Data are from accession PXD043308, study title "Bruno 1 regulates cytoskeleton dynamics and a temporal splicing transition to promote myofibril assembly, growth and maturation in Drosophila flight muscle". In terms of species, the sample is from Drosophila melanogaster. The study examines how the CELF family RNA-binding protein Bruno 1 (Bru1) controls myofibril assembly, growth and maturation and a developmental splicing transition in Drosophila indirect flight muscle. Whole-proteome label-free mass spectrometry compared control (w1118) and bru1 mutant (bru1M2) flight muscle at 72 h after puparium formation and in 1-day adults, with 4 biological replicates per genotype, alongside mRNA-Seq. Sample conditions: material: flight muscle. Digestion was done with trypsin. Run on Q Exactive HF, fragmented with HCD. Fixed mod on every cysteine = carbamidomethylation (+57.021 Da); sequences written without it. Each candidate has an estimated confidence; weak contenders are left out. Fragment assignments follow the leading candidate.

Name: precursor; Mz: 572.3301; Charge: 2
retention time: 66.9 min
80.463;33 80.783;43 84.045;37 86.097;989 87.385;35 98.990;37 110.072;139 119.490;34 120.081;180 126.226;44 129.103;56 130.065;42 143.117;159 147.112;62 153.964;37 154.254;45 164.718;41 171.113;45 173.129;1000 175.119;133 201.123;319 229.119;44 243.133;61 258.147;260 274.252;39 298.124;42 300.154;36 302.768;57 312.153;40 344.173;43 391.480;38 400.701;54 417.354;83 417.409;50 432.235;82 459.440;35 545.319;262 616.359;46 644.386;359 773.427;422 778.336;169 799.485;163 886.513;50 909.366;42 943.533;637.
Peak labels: 84.045 [Imm-E-H2O], 86.097 [Imm-L/I], 143.117 [int(LG-CO)], 171.113 [int(LG)], 173.129 [a2], 175.119 [y1], 201.123 [b2], 229.119 [int(EV)], 243.133 [int(LE)], 258.147 [b3], 300.154 [int(GLE)], 344.173 [y2-NH3], 432.235 [y3], 545.319 [y4], 644.386 [y5], 773.427 [y6], 886.513 [y7], 943.533 [y8]
Proposed peptides:
- SLGLEVIAWR 99%
PTMs: none
Monoisotopic mass: 1142.6448 Da
Neutral mass: 1142.646 Da
Order taken from the database: S1-L2, A8-W9